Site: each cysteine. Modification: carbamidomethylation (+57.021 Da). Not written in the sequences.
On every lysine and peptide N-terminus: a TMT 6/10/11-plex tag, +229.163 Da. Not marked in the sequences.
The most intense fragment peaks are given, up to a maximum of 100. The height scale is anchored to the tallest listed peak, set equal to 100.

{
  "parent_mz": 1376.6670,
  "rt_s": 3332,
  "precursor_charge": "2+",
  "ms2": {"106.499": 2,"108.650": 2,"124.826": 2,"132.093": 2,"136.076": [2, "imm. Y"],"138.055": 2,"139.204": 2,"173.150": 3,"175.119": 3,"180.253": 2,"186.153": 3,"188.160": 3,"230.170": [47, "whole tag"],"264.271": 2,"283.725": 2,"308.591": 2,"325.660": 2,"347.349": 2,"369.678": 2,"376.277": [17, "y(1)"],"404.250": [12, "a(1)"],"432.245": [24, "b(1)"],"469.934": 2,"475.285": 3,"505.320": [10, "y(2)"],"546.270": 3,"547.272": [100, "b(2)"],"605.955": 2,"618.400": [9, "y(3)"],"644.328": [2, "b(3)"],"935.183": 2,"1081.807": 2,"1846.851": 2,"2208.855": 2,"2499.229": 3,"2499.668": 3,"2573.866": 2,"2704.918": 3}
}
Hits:
1. W(+15.99)DPPEDDGGCEIQNYILEK (about even, 40%)
Measured neutral mass: 2751.319 Da

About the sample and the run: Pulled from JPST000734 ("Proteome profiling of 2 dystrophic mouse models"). The sample is from Mus musculus. Conditions of this sample: strain: C57BL/6 background; material: tibialis anterior muscle; health: mixed: healthy and Duchenne muscular dystrophy models; time: 80 weeks of age; multiplexed genotypes: wild type, mdx, mdx52 (3 mice each); fraction: IEF fraction 01. Cleavage enzyme: trypsin. MS2 spectra: HCD, acquired on Q Exactive.